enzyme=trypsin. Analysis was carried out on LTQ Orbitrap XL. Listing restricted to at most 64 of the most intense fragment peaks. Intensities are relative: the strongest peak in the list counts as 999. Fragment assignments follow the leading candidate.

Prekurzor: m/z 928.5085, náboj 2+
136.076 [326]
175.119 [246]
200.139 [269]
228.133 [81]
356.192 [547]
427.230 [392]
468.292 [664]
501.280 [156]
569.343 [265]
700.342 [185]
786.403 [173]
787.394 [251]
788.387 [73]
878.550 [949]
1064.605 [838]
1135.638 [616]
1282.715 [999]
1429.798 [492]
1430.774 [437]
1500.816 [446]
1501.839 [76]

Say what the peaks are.
1282.715 is y12, 878.550 is y8, 1064.605 is y10, 468.292 is y4, 1135.638 is y11, 356.192 is b3, 1429.798 is y13, 1500.816 is y14, 427.230 is b4, 200.139 is a2, 569.343 is y5, 228.133 is b2

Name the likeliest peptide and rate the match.
NLQAFFAGEPVLTPVRP - 99%